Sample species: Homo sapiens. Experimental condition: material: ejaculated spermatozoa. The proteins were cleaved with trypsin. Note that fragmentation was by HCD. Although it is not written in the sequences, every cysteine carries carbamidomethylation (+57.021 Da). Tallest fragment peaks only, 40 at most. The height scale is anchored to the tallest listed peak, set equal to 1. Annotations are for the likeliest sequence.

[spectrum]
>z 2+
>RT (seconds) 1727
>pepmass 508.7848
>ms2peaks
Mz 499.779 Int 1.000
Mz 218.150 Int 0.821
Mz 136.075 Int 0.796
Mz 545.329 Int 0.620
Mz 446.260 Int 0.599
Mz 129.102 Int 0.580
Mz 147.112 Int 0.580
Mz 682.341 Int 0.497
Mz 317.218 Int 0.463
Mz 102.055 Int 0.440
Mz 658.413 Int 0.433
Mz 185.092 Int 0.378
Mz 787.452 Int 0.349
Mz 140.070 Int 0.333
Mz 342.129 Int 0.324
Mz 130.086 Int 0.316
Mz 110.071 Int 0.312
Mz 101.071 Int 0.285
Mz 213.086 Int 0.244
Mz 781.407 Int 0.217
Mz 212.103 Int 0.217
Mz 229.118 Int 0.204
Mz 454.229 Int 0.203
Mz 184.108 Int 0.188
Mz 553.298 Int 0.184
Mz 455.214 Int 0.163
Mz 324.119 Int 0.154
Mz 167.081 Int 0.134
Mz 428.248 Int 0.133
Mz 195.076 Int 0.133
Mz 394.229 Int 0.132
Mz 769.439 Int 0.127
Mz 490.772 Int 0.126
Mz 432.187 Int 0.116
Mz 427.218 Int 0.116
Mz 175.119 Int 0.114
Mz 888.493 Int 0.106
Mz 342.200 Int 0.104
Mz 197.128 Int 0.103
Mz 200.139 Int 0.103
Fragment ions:
147.112 → y1
218.150 → y2
317.218 → y3
446.260 → y4
545.329 → y5
658.413 → y6
787.452 → y7
394.229 → y7(2+)
129.102 → y1-H2O
130.086 → y1-NH3
200.139 → y2-H2O
428.248 → y4-H2O
769.439 → y7-H2O
212.103 → b2-H2O
213.086 → b2-NH3
342.129 → b3-NH3
454.229 → b4-H2O
455.214 → b4-NH3
553.298 → b5-H2O
682.341 → b6-H2O
781.407 → b7-H2O
101.071 → a1
499.779 → p-H2O(2+)
229.118 → internal VE
342.200 → internal ELV
102.055 → imm(E)
First choice: QTELVEVAK - confident
Modifications: none
Elemental formula: C44H77N11O16
Intensity explained: 75%
Backbone bonds with an ion: 7 of 8
Protein: Protein FAM221B (FAM221B, A6H8Z2)
Protein positions: 211-219
Neutral mass: 1015.555 Da